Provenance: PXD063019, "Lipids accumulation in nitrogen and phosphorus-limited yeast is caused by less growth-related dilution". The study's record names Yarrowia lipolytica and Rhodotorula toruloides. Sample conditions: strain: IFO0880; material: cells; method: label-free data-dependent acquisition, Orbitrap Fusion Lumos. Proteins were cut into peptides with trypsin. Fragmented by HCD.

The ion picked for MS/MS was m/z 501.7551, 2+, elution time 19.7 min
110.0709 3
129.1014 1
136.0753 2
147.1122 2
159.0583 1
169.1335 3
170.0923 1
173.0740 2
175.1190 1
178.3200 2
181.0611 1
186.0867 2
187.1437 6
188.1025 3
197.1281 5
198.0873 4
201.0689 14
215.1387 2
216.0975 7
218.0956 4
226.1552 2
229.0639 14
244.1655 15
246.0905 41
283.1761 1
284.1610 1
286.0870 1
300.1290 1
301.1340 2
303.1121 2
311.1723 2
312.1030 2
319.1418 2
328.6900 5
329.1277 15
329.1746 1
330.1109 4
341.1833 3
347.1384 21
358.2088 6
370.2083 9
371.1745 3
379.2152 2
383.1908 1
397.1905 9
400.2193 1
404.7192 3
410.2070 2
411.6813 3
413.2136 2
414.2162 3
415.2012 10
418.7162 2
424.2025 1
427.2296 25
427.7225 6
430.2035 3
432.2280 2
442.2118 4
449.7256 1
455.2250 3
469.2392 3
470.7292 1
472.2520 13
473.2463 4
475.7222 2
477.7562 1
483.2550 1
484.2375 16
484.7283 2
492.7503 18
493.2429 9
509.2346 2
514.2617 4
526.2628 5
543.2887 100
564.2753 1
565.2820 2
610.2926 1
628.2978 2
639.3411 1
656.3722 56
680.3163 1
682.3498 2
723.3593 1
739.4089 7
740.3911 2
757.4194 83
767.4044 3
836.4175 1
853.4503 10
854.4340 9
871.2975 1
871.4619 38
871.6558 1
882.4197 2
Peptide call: MNTIANNPK - near certain
Monoisotopic mass: 1001.4964 Da
Precursor mass error: -0.8 ppm
Intensity explained: 80%
Precursor neutral mass: 1001.496 Da
Peak identities: 147.1122 y1, 244.1655 y2, 358.2088 y3, 472.2520 y4, 543.2887 y5, 656.3722 y6, 328.6900 y6++, 757.4194 y7, 379.2152 y7++, 871.4619 y8, 246.0905 b2, 347.1384 b3, 129.1014 y1-H2O, 226.1552 y2-H2O, 341.1833 y3-NH3, 455.2250 y4-NH3, 526.2628 y5-NH3, 639.3411 y6-NH3, 739.4089 y7-H2O, 740.3911 y7-NH3, 370.2083 y7-H2O++, 853.4503 y8-H2O, 854.4340 y8-NH3, 427.2296 y8-H2O++, 427.7225 y8-NH3++, 229.0639 b2-NH3, 329.1277 b3-H2O, 330.1109 b3-NH3, 442.2118 b4-H2O, 218.0956 a2, 319.1418 a3, 492.7503 prec-H2O++, 493.2429 prec-NH3++, 186.0867 internal AN, 187.1437 internal TI-CO, 188.1025 internal NT-CO, 197.1281 internal TI-H2O, 198.0873 internal NT-H2O, 215.1387 internal TI, 216.0975 internal NT, 300.1290 internal ANN, 400.2193 internal NTIA, 413.2136 internal IANN